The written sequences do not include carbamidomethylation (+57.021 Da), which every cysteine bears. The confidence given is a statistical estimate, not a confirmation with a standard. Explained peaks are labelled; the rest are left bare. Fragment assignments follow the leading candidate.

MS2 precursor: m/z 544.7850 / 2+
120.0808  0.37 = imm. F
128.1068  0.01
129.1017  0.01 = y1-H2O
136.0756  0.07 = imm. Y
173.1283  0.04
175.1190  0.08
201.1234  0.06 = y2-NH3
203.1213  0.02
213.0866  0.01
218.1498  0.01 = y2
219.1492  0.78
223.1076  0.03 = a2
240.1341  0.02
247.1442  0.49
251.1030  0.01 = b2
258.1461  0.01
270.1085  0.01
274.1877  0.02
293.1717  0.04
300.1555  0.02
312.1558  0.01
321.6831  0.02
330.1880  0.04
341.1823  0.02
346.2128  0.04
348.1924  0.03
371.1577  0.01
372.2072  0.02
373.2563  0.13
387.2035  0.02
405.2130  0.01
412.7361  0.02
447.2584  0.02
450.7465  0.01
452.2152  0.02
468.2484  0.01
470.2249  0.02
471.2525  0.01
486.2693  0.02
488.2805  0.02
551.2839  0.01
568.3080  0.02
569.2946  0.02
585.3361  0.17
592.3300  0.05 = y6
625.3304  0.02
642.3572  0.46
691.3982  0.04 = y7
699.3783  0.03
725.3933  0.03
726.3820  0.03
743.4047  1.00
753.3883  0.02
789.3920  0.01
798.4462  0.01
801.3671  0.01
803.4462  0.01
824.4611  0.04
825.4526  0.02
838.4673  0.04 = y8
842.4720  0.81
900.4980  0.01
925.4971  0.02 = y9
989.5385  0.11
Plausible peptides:
1) YSFVSSSLAK [good]
Mods: none
Formula: C50H77N11O16
Explained intensity: 13%
Cleavages seen: 5 of 9
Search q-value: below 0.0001
Source protein: Phosphopantetheine adenylyltransferase (coaD, P9WPA5)
Position in protein: 122-131
Taxon: Mycobacterium tuberculosis
Precursor neutral mass: 1087.555 Da
Looks chimeric with: VFVTGPDVVR (2+, m/z 544.81): y1 at 175.1190, b2 at 247.1442, y2 at 274.1877, b3 at 346.2128, y3 at 373.2563, b4 at 447.2584, y4 at 488.2805, y5 at 585.3361, y6 at 642.3572, y7 at 743.4047, y8 at 842.4720, y9 at 989.5385

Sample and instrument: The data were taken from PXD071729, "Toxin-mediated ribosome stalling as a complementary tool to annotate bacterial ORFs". Taxon: Mycobacterium tuberculosis H37Rv. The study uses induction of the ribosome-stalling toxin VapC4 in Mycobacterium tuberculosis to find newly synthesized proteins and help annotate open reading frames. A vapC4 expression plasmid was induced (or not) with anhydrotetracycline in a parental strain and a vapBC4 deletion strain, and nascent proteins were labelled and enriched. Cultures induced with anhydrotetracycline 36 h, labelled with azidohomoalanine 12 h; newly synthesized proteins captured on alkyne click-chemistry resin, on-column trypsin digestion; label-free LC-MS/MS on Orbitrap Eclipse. The digest was prepared with trypsin. Instrument used: Orbitrap Eclipse.